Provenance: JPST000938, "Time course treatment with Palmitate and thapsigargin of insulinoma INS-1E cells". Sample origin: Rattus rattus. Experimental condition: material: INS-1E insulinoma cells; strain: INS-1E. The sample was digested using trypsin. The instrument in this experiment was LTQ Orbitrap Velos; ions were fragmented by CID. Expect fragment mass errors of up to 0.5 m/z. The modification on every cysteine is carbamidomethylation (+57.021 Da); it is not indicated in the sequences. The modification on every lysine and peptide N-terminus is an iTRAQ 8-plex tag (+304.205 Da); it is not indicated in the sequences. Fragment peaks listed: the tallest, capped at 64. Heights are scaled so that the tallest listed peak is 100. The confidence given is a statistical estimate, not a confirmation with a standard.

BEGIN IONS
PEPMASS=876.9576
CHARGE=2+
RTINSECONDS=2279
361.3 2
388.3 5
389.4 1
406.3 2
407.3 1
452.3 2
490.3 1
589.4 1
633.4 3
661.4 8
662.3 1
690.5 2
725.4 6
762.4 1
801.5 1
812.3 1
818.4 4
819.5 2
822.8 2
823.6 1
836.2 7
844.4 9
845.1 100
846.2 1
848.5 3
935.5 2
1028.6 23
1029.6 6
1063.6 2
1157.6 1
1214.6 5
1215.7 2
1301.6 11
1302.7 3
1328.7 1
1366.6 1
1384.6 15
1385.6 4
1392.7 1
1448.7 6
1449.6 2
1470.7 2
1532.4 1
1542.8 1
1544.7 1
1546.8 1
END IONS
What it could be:
#1 M(ox)SGEPIQTVESVR (confidence 99%)
Modifications: oxidation on M1; Molecular formula: C66[13C]7H125N20[15N]O26S; Matched intensity: 29%; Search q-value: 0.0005
Fragment annotation:
1028.6  y9
1301.6  y12
1029.6  y9 13C
725.4  b4
1214.6  y11
818.4  y7
1302.7  y12 13C
361.3  y3
690.5  y6
935.5  b6
819.5  y7 13C
452.3  b1
1063.6  b7
1215.7  y11 13C
490.3  y4
589.4  y5
1392.7  b10